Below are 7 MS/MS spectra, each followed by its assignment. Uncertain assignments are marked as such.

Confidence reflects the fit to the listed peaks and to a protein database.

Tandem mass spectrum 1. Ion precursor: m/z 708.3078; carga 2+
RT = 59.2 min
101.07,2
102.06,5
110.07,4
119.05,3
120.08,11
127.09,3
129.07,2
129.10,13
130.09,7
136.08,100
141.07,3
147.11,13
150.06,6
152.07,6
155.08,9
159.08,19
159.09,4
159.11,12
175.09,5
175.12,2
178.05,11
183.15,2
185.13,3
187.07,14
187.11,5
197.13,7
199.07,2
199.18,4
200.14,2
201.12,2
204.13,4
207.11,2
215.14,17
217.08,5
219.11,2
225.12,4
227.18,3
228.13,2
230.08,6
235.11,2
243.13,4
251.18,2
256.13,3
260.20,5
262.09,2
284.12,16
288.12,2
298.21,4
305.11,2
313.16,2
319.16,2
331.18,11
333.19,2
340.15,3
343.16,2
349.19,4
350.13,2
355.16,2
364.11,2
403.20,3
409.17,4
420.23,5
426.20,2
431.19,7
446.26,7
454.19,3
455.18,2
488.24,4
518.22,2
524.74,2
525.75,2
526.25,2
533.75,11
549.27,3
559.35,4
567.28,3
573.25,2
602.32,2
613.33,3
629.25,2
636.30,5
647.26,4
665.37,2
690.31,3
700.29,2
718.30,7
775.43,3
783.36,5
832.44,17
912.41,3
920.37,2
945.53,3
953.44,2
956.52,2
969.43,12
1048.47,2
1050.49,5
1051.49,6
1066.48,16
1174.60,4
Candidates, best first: {"DAYPGEFSEAW[+15.9949]K": "likely, 75%"}
Fragment assignments: y1 (147.11) | y2 (349.19) | y3 (420.23) | y4 (549.27) | y5 (636.30) | y6 (783.36) | y7 (912.41) | y8 (969.43) | y9 (1066.48) | y9²⁺ (533.75) | b2 (187.07) | b3 (350.13) | y1-H2O (129.10) | y1-NH3 (130.09) | y2-H2O (331.18) | y3-NH3 (403.20) | y9-H2O (1048.47) | y9-H2O²⁺ (524.74) | a2 (159.08) | internal PG-CO (127.09) | internal PG (155.08) | internal SE-H2O (199.07) | internal AY-CO (207.11) | internal SE (217.08) | internal AY (235.11) | internal PGE (284.12) | internal SEA (288.12) | internal PGEF (431.19) | internal PGEFS (518.22) | immonium E (102.06) | immonium F (120.08) | immonium Y (136.08) | immonium W (159.09)

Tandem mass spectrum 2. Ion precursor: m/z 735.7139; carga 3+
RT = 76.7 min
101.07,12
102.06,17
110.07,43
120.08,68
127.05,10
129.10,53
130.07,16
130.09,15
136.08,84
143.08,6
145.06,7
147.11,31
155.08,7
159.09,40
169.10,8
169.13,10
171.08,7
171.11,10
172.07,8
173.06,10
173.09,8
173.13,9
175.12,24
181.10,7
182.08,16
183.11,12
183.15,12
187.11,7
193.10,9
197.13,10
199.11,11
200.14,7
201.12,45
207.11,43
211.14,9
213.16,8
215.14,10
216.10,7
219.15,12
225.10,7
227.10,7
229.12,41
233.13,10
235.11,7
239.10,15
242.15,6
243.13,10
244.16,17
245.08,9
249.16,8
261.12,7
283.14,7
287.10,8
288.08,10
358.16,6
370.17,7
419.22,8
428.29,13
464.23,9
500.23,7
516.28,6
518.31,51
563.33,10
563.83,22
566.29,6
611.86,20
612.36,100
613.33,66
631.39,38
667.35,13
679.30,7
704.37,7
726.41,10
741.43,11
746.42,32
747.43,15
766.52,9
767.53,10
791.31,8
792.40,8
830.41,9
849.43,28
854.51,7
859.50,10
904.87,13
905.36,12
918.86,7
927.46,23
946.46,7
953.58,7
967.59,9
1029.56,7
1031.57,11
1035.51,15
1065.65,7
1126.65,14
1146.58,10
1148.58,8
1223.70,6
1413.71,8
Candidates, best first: {"IDEPLHSPGLN[+0.9840]GDLDLPVFR": "probable, 90%"}
Fragment assignments: y1 (175.12) | y4 (518.31) | y5 (631.39) | y6 (746.42) | y7 (859.50) | y9 (1031.57) | y9²⁺ (516.28) | y10 (1146.58) | y13 (1413.71) | b2 (229.12) | b3 (358.16) | b7 (792.40) | b9 (946.46) | a2 (201.12) | internal N[+0.9840]GD (288.08) | immonium E (102.06) | immonium H (110.07) | immonium F (120.08)

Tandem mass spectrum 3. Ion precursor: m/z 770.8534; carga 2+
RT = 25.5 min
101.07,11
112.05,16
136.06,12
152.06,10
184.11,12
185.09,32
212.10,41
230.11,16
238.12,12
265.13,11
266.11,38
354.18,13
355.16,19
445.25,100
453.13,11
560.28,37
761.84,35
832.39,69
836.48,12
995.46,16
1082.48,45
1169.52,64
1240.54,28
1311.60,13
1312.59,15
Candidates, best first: {"QTAASSYGNTN[+0.9840]GNVR": "confident, 98%"}
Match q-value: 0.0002
Fragment assignments: y4 (445.25) | y5 (560.28) | y8 (832.39) | y9 (995.46) | y10 (1082.48) | y11 (1169.52) | y13 (1311.60) | b2 (230.11) | b2-H2O (212.10) | b4-H2O (354.18) | b4-NH3 (355.16) | a1 (101.07) | p-H2O²⁺ (761.84)

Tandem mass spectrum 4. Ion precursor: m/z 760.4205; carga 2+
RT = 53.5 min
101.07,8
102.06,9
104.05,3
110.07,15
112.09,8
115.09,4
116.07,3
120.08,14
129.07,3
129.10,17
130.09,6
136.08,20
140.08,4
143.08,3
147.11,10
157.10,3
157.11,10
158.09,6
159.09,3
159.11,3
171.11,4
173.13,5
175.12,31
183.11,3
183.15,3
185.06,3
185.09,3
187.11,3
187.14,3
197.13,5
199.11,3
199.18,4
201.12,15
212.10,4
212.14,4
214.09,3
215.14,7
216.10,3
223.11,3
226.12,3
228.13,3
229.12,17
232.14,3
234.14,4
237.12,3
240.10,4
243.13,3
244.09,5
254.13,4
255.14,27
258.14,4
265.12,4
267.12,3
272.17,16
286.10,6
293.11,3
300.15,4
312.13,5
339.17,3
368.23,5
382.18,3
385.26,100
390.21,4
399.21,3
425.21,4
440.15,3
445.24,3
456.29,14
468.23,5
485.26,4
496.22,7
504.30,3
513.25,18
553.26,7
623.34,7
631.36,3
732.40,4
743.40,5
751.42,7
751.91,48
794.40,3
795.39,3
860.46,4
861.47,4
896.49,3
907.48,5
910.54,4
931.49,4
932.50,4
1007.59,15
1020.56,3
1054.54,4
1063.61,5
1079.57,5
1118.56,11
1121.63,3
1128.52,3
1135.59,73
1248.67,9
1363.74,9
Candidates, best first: {"RNQNPPSLLDLPR": "confident, 99%"}
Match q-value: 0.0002
Fragment assignments: y1 (175.12) | y2 (272.17) | y3 (385.26) | y8 (910.54) | y9 (1007.59) | y9²⁺ (504.30) | y10 (1121.63) | y12 (1363.74) | b3 (399.21) | b4 (513.25) | b7 (794.40) | b8 (907.48) | b9 (1020.56) | b10 (1135.59) | b11 (1248.67) | y1-H2O (157.11) | y1-NH3 (158.09) | y2-NH3 (255.14) | y3-NH3 (368.23) | b2-NH3 (254.13) | b3-NH3 (382.18) | b4-NH3 (496.22) | b8-H2O²⁺ (445.24) | b10-NH3 (1118.56) | a4 (485.26) | p-H2O²⁺ (751.42) | p-NH3²⁺ (751.91) | internal PS-CO (157.10) | internal SL-CO (173.13) | internal SL-H2O (183.11) | internal PS (185.09) | internal SL (201.12) | internal NP (212.10) | internal LD (229.12) | internal PPSLLD (623.34) | immonium Q (101.07) | immonium R-NH3 (112.09)

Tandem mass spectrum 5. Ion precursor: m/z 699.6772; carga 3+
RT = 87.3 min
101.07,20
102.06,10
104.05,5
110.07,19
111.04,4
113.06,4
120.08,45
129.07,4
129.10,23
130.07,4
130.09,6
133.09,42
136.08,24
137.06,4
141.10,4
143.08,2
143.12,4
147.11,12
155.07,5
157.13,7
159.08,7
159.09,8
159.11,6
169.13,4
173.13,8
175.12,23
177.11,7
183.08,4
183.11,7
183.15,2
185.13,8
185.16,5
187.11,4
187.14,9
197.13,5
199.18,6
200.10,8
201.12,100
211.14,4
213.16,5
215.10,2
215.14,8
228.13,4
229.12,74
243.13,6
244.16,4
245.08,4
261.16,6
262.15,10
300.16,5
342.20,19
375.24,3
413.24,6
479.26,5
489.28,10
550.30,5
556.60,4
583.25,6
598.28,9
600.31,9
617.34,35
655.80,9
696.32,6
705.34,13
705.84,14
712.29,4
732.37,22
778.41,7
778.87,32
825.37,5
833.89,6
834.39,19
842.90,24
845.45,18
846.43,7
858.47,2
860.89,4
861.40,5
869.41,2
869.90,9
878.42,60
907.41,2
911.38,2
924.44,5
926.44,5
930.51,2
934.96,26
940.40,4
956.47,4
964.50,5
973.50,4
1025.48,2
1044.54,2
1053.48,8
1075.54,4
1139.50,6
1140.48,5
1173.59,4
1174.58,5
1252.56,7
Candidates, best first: {"DLLAQFVDEAQLDQNISR and a sodium ion in place of a proton (+21.982 Da), position not fixed by the fragments": "probable, 90%"}
Fragment assignments: y1 (175.12) | y2 (262.15) | y3 (375.24) | y4 (489.28) | y5 (617.34) | y6 (732.37) | y7 (845.45) | y8 (973.50) | y9 (1044.54) | y10 (1173.59) | y11²⁺ (655.80) | y12²⁺ (705.34) | y13²⁺ (778.87) | y14²⁺ (842.90) | y15²⁺ (878.42) | y16²⁺ (934.96) | b2 (229.12) | b3 (342.20) | b4 (413.24) | b8 (924.44) | b9 (1053.48) | y5-NH3 (600.31) | y8-NH3 (956.47) | y12-H2O²⁺ (696.32) | y14-H2O²⁺ (833.89) | y14-NH3²⁺ (834.39) | y15-H2O²⁺ (869.41) | y15-NH3²⁺ (869.90) | y16-NH3²⁺ (926.44) | b8-NH3 (907.41) | a2 (201.12) | internal LA-CO (157.13) | internal LA (185.13) | internal AQ (200.10) | internal NI (228.13) | immonium Q (101.07) | immonium E (102.06) | immonium F (120.08) | y12²⁺+i (705.84)

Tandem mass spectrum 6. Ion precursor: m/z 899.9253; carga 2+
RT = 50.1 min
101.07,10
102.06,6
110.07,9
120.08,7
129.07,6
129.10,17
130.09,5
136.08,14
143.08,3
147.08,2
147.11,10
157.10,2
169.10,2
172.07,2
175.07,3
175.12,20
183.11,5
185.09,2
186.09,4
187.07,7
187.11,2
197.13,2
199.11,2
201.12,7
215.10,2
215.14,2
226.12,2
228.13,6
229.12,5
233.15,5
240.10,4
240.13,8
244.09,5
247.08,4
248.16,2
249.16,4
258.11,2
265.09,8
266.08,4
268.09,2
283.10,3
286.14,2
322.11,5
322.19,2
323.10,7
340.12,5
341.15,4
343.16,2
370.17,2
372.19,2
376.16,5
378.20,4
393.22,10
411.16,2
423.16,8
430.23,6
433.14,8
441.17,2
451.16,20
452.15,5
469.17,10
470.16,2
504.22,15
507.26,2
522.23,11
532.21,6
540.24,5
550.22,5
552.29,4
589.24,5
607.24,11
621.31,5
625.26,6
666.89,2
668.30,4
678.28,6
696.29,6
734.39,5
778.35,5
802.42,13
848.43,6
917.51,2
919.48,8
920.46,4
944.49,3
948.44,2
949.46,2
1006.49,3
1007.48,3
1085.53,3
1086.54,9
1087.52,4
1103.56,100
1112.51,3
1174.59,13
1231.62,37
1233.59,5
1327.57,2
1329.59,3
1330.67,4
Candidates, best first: {"EH[+15.9949]GEVGAPSANLNNAFR": "likely, 75%"}
Fragment assignments: y1 (175.12) | y2 (322.19) | y3 (393.22) | y4 (507.26) | y5 (621.31) | y6 (734.39) | y7 (848.43) | y8 (919.48) | y10 (1103.56) | y10²⁺ (552.29) | y11 (1174.59) | y12 (1231.62) | y13 (1330.67) | b2 (283.10) | b3 (340.12) | b4 (469.17) | b6 (625.26) | b7 (696.29) | y10-H2O (1085.53) | y10-NH3 (1086.54) | b2-H2O (265.09) | b3-H2O (322.11) | b4-H2O (451.16) | b5-H2O (550.22) | b6-H2O (607.24) | b7-H2O (678.28) | a1 (102.06) | a4 (441.17) | a7 (668.30) | internal GA-CO (101.07) | internal GA (129.07) | internal VG-CO (129.10) | internal VG (157.10) | internal AP (169.10) | internal PS (185.09) | internal AN (186.09) | internal GE (187.07) | internal EV-CO (201.12) | internal GAP (226.12) | internal NL (228.13) | internal EV (229.12) | internal GEV (286.14) | internal GEVG (343.16) | internal PSAN (370.17) | immonium H (110.07) | immonium F (120.08)

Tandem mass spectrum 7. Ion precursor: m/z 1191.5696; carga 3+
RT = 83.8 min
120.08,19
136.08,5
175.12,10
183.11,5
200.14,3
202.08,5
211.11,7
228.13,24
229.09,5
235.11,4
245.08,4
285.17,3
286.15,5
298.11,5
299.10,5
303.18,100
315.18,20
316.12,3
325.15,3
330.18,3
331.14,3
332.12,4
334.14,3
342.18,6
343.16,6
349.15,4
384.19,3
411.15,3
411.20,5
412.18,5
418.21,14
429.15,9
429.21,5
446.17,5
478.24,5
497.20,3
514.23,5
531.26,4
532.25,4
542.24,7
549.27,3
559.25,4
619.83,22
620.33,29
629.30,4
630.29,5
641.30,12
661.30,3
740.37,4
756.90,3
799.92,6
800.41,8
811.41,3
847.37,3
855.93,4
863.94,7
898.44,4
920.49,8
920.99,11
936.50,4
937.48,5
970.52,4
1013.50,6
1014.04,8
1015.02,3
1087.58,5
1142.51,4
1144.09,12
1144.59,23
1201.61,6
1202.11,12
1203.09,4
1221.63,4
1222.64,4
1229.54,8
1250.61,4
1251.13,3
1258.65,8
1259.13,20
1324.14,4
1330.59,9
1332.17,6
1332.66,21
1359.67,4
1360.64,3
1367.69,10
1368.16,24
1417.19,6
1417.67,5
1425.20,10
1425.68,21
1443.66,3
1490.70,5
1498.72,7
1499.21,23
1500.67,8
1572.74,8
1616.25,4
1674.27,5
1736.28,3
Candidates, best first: {"LNNSFFDAFNDNFSVIQSSSVPTGVVRPN[+0.9840]DQR": "probable, 90%"}
Fragment assignments: y1 (175.12) | y2 (303.18) | y3 (418.21) | y5 (630.29) | y11²⁺ (620.33) | y14²⁺ (756.90) | y15²⁺ (800.41) | y17²⁺ (920.99) | y18²⁺ (970.52) | y19²⁺ (1014.04) | y20²⁺ (1087.58) | y21²⁺ (1144.59) | y22²⁺ (1202.11) | y23²⁺ (1259.13) | y24²⁺ (1332.66) | y25²⁺ (1368.16) | y26²⁺ (1425.68) | y27²⁺ (1499.21) | y28²⁺ (1572.74) | y29²⁺ (1616.25) | b2 (228.13) | b3 (342.18) | b4 (429.21) | y2-H2O (285.17) | y2-NH3 (286.15) | y11-H2O (1221.63) | y11-NH3 (1222.64) | y16-NH3²⁺ (855.93) | y23-NH3²⁺ (1250.61) | y24-NH3²⁺ (1324.14) | y25-NH3²⁺ (1359.67) | y26-NH3²⁺ (1417.19) | y27-NH3²⁺ (1490.70) | b2-NH3 (211.11) | b3-NH3 (325.15) | b4-H2O (411.20) | b4-NH3 (412.18) | b5-NH3 (559.25) | a2 (200.14) | internal NS (202.08) | internal NN (229.09) | internal SF (235.11) | internal NNS-H2O (298.11) | internal NNS (316.12) | internal FDA (334.14) | internal SFFD (497.20) | immonium F (120.08)

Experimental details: organism=Drosophila melanogaster. Digestion enzyme: trypsin. Precursors were fragmented using HCD; instrument: Q Exactive.